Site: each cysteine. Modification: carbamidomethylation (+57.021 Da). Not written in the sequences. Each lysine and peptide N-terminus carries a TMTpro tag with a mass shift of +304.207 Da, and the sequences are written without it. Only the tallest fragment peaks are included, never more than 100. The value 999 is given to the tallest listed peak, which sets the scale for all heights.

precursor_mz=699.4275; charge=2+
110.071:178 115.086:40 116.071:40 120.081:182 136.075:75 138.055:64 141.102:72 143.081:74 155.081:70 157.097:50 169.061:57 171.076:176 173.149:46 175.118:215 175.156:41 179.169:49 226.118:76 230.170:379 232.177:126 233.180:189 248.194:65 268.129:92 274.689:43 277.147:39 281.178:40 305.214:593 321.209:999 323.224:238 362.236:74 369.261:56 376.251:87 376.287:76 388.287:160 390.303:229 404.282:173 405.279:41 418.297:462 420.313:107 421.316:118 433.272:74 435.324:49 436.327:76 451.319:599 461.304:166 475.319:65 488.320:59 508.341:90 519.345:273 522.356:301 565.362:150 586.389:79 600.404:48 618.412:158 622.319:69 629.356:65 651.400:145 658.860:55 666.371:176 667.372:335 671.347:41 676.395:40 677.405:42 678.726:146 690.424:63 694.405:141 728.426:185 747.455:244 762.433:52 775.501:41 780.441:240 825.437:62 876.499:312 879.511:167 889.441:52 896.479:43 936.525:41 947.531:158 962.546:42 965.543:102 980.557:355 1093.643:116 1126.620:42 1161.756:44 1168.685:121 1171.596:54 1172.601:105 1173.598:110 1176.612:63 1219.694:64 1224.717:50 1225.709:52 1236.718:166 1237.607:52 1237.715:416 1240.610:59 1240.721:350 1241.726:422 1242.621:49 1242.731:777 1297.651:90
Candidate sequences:
#1 ITVEEAK	very strong, 99%
Modified residues: only the fixed ones
Formula: C50[13C]14H110N10[15N]4O19
Calculated mass: 1396.8423 Da
Error: -1.3 ppm
Intensity explained: 30%
Backbone bonds with an ion: 6 of 6
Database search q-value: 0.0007
Observed mass: 1396.840 Da
Marked peaks:
451.32 → y1
305.21 → tag ion
418.30 → b1
980.56 → y6
876.50 → b5
522.36 → y2
519.35 → b2
747.46 → b4
780.44 → y4
390.30 → a1
879.51 → y5
618.41 → b3
947.53 → b6
651.40 → y3
690.42 → p-H2O++
762.43 → y4-H2O
600.40 → b3-H2O
962.55 → y6-H2O

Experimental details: The biological source of the sample is Homo sapiens. Digested with trypsin. The mass spectrometer used was Orbitrap Exploris 480, with HCD as the fragmentation method.